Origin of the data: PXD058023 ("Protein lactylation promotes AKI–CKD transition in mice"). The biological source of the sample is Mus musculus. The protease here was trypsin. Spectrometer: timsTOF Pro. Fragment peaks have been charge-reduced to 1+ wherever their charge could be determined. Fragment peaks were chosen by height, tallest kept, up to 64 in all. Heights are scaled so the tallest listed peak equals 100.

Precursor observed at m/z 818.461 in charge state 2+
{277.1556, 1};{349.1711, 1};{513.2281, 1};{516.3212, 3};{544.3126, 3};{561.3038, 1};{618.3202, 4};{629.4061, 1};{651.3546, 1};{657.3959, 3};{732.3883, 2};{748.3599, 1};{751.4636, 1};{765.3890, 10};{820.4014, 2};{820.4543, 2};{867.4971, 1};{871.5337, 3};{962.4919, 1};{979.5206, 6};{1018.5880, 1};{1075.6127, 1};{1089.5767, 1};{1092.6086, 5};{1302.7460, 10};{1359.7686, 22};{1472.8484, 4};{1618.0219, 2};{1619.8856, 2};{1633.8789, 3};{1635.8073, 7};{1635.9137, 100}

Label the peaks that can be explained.
277.1556 (b2), 516.3212 (a5), 544.3126 (b5), 561.3038 (y5), 618.3202 (y6), 629.4061 (a6), 657.3959 (b6), 748.3599 (y7-NH3), 765.3890 (y7), 871.5337 (b7), 962.4919 (y8-NH3), 979.5206 (y8), 1018.5880 (b8), 1075.6127 (b9), 1092.6086 (y9), 1302.7460 (y11), 1359.7686 (y12), 1472.8484 (y13), 1635.9137 (parent)

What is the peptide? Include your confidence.
YLGPILK[hydroxyisobutyryl]FGSAQQK
How sure: fairly high
Not ruled out: -